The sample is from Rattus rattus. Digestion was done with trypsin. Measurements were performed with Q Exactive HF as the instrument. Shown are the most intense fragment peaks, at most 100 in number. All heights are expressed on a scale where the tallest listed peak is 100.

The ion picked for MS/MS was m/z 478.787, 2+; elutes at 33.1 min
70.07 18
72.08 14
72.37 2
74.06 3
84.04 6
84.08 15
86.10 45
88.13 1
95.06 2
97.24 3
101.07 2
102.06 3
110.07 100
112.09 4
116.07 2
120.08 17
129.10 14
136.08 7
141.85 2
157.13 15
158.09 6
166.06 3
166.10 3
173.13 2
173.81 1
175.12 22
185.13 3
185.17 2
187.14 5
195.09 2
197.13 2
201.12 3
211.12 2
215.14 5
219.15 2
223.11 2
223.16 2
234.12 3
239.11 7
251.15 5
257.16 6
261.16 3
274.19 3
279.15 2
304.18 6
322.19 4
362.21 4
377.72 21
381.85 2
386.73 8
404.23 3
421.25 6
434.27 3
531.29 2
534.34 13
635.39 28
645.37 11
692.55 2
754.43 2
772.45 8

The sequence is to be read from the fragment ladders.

The precursor m/z of 478.787 at charge 2+ translates to a neutral mass of 955.559 Da.

The y ladder begins at 19.018 (water plus a proton) and is read from the C-terminus:
y1 175.12: +156.10 = R
y2 274.19: +99.07 = V
y3 421.25: +147.06 = F
y4 534.34: +113.09 = L/I
y5 635.39: +101.05 = T
y6 772.45: +137.06 = H
Taking the last y ion from MH+ leaves 184.12 = perhaps A + L/I (order unknown)

The b-ion series, read from the N-terminus, with a start of 1.007 (one proton):
b2 185.13: +184.12 = perhaps A + L/I (order unknown)
b3 322.19: +137.06 = H

These steps get as far as [184.12]HTLFVR, leaving the gaps open. Any L could be I.

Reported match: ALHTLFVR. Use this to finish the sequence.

AL weighs 184.121, for the gap of 184.12.
The peptide's calculated mass is 955.560 Da.

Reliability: 99%
Explained peaks: {"72.08": "immonium V", "74.06": "immonium T", "86.10": "immonium L/I", "110.07": "immonium H", "112.09": "immonium R-NH3", "120.08": "immonium F", "157.13": "a2", "158.09": "y1-NH3", "175.12": "y1", "185.13": "b2", "187.14": "int(TL-CO)", "197.13": "int(TL-H2O)", "211.12": "int(HT-CO)", "215.14": "int(TL)", "223.16": "int(LH-CO)", "239.11": "int(HT)", "251.15": "int(LH)", "257.16": "y2-NH3", "261.16": "int(LF)", "274.19": "y2", "304.18": "b3-H2O", "322.19": "b3", "362.21": "int(TLF)", "377.72": "y6-H2O^2", "386.73": "y6^2", "404.23": "y3-NH3", "421.25": "y3", "434.27": "y7-H2O^2", "534.34": "y4", "635.39": "y5", "754.43": "y6-H2O", "772.45": "y6"}